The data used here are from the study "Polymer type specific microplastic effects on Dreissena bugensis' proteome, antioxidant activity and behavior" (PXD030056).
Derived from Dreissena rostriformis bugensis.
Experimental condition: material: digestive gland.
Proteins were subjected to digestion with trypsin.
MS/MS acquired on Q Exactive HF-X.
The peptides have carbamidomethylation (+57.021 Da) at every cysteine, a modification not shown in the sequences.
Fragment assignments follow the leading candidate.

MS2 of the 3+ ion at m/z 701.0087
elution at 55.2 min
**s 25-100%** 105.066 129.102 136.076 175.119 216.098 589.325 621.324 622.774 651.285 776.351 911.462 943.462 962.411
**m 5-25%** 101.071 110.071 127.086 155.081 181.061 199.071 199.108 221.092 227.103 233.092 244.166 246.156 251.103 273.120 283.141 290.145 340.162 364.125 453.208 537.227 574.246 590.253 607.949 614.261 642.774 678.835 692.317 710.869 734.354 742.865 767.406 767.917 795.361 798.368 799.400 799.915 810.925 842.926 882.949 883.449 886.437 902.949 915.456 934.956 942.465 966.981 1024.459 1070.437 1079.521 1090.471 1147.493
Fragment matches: imm(Q) 101.071, imm(H) 110.071, y(1) 175.119, b(2)-NH3 199.071, b(2) 216.098, b(3) 273.120, y(10)-CH4SO 2+ 589.325, y(10) 2+ 621.324, y(11) 2+ 678.835, y(12)-CH4SO 2+ 710.869, y(12)-NH3 2+ 734.354, y(12) 2+ 742.865, y(13)-CH4SO 2+ 767.406, y(13) 2+ 799.400, y(14)-CH4SO 2+ 810.925, y(14) 2+ 842.926, y(15) 2+ 886.437, y(17)-CH4SO 2+ 911.462, y(17)-NH3 2+ 934.956, y(17) 2+ 943.462
First choice: SQGGSSIQDGEVELM(+15.99)VHRR [0.99]
Modifications: oxidation on M15
Formula: C84H141N29O32S
Error: +1.2 ppm
Cleavages seen: 9 of 18
Neutral mass: 2100.004 Da
Order not shown by the fragments: S1-Q2, G10-R18
Probably mixed in: VGPGQGEWHYDR (2+, m/z 700.82): y(2) 290.145, y(3) 453.208, y(5) 776.351, y(7) 962.411, y(8) 1090.471, y(9) 1147.493